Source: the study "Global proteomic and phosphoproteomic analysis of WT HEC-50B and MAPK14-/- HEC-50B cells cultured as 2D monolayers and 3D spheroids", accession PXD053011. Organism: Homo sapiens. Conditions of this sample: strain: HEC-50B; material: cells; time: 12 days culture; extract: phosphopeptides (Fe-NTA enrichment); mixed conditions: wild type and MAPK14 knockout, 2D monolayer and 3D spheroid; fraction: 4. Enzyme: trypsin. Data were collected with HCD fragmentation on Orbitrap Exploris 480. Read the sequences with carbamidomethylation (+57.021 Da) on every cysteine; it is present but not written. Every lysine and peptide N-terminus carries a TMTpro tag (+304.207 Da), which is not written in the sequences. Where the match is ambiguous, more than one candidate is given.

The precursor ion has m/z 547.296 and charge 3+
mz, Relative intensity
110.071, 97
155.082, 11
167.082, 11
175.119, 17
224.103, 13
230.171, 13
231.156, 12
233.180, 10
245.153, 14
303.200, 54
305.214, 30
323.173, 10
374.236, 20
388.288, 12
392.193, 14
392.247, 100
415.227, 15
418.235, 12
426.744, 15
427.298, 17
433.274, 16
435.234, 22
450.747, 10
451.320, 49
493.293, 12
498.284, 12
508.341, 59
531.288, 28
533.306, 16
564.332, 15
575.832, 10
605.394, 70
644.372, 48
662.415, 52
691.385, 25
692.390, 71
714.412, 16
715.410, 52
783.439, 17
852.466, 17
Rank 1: SPPQS[Phospho]PGPGK (confident, 99%)
PTMs: phosphorylation on S5
Intensity explained: 42%
Bonds covered: 6 of 9
Species: Homo sapiens
Measured neutral mass: 1638.866 Da
Residues whose order the peaks leave open: P2-Q4, S5-P6
Ion assignments: y3++ at 303.200 | cleaved tag at 305.214 | int. PPQ at 323.173 | b1 at 392.247 | y1 at 451.320 | y2 at 508.341 | y9-H3PO4++ at 575.832 | y3 at 605.394 | y4 at 662.415 | b4 at 714.412 | b5-H3PO4 at 783.439